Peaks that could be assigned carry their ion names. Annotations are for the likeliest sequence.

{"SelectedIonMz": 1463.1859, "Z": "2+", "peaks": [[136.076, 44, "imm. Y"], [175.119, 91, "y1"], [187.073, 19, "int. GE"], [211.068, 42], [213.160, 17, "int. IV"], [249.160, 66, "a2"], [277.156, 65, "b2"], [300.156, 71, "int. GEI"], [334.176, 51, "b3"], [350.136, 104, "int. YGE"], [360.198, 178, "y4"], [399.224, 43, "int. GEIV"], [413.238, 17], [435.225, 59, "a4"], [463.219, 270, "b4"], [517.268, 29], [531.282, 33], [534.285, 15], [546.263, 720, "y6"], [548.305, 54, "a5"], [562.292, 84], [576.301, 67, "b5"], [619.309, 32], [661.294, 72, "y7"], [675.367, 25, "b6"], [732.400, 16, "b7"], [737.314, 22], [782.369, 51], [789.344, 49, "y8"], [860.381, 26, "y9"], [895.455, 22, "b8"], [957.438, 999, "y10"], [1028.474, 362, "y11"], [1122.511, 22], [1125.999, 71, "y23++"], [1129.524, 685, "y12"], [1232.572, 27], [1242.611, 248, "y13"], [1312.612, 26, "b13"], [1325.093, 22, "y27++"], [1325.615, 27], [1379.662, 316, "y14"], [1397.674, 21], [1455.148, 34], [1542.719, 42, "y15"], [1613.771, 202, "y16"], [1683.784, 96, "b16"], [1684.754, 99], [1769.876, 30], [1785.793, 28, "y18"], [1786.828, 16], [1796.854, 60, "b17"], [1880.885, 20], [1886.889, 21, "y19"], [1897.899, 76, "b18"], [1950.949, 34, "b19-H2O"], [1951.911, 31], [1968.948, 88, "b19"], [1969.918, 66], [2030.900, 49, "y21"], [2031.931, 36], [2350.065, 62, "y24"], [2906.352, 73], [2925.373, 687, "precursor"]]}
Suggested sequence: IYGEIVGYGSTGDAYHITAPAQDGEGGAR
Posterior probability: 99%
Mods: none
Theoretical neutral mass: 2924.3577 Da
Error: -0.1 ppm
Intensity explained: 88%
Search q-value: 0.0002
Protein: 3-oxoacyl-[acyl-carrier-protein] synthase 2 (fabF, O34340)
Location: 253-281
Neutral mass: 2924.357 Da

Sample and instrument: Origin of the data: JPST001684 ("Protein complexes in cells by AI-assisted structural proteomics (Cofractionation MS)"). The biological material was derived from Bacillus subtilis subsp. subtilis str. 168. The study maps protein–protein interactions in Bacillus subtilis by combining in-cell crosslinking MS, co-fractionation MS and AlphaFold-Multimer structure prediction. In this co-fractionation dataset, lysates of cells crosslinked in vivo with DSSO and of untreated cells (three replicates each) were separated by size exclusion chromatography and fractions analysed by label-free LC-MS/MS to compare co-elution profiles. Sample conditions: strain: 168. The protease here was trypsin. What were the spectra measured on? Q Exactive.